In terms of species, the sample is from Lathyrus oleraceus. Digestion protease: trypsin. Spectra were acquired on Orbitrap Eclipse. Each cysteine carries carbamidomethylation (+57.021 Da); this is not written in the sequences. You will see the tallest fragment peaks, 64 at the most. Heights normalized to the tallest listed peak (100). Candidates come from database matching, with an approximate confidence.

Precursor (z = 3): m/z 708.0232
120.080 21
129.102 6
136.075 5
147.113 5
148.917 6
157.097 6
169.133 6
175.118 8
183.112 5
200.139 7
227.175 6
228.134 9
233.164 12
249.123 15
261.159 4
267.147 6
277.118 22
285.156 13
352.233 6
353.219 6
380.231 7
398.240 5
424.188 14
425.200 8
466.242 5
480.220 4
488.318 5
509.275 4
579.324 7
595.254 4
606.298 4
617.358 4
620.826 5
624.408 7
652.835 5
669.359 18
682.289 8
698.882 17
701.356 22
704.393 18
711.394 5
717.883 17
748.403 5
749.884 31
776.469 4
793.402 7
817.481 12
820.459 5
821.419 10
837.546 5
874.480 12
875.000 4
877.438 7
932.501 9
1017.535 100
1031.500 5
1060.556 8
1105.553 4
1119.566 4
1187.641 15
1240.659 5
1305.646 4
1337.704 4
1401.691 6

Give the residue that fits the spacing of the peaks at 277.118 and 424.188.
A gap of 147.070 fits phenylalanine (F), residue mass 147.068.

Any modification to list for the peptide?
Yes. To be listed: oxidation on M9.

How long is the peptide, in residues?
Residues: 18.

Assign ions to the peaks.
mz,ion
175.12,y1 +R
488.32,y4 +ISI
617.36,y5 +E
704.39,y6 +S
817.48,y7 +L
932.50,y8 +D
1060.56,y9 +Q
652.84,y11++ +PM[Oxidation]
1401.69,y12 +P
701.36,y12++
749.88,y13++ +P
793.40,y14++ +S
277.12,b2 +FE
424.19,b3 +F
1240.66,y11-CH4SO
620.83,y11-CH4SO++
1337.70,y12-CH4SO
669.36,y12-CH4SO++
717.88,y13-CH4SO++
606.30,b5-H2O
249.12,a2
682.29,internal PPPM[Oxidation]QD
120.08,imm F

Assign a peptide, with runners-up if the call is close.
FEFISPPPM[Oxidation]QDLSEISIR
Estimated probability: 0.99
Alternatives: none close

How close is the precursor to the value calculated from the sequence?
The calculated m/z is 708.0224, so the error is +1.2 ppm.

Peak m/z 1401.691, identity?
For m/z 1401.691, the assignment is y12: the last 12 residues (PPMQDLSEISIR), charge 1+.